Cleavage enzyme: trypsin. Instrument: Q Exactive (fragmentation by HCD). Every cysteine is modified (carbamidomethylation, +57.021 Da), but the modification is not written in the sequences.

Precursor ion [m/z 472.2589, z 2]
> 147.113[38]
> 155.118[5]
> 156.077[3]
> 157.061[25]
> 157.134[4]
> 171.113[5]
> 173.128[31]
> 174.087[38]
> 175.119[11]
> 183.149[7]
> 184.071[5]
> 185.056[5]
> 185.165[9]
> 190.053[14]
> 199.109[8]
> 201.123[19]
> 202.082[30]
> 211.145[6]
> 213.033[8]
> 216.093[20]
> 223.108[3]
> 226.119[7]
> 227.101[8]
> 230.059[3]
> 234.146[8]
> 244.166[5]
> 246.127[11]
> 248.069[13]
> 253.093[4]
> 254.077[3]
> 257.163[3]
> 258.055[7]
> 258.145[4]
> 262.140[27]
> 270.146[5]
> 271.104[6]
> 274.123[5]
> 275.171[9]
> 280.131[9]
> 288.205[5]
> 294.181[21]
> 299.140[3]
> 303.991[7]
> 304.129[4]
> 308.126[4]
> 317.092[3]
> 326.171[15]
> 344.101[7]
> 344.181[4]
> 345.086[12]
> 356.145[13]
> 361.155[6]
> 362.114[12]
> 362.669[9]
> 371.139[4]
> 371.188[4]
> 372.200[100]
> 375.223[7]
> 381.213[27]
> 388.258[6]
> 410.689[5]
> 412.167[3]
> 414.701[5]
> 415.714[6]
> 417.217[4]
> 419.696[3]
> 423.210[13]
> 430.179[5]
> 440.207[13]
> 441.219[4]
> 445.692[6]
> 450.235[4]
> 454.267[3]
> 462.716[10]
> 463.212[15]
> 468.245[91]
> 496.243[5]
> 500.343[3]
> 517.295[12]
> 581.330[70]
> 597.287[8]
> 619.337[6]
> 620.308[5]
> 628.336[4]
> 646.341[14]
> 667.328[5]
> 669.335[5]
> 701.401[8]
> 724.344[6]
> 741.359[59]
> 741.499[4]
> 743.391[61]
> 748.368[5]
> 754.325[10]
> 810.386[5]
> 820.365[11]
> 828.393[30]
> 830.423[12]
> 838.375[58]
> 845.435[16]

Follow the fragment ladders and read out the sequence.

Precursor at m/z 472.2589 and 2+, hence neutral mass 942.503 Da.

y series, reading in from the C-terminus, initial value water plus a proton (19.018):
y1 147.113: +128.095 = K
y2 275.171: +128.058 = Q
y3 388.258: +113.087 = L/I
y4 517.295: +129.037 = E
y5 646.341: +129.046 = E
y6 743.391: +97.050 = P
y7 830.423: +87.032 = S
From the end of the y ladder to the whole peptide (MH+): 113.09 = L/I

We read the b series from the N-terminus, starting from a proton (1.007):
b2 201.123: +200.116 = perhaps L/I + S, or T + V (order unknown)
b 669.335: +468.212 = residues left unassigned
From the last b ion up to MH+ less water: 256.16 = perhaps K + Q (order unknown)

LSPEEIQK, calculated mass 942.502 Da, is the peptide that was matched. These steps cannot tell L from I.

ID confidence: 99%
Ions assigned: 147.11 -> y_1+ +K; 275.17 -> y_2+ +Q; 388.26 -> y_3+ +I; 517.30 -> y_4+ +E; 646.34 -> y_5+ +E; 743.39 -> y_6+ +P; 372.20 -> y_6++; 830.42 -> y_7+ +S; 415.71 -> y_7++; 201.12 -> b_2+ +LS; 669.34 -> b_6+; 258.15 -> y_2-NH3+; 628.34 -> y_5-H2O+; 173.13 -> a_2+; 356.15 -> PEE internal; 597.29 -> PEEIQ internal
Probable co-eluting peptide: NSCISSFK, 2+, precursor 471.72. Ions: 202.08 -> b_2+; 294.18 -> y_2+; 362.11 -> b_3+; 381.21 -> y_3+; 468.25 -> y_4+; 581.33 -> y_5+; 741.36 -> y_6+; 828.39 -> y_7+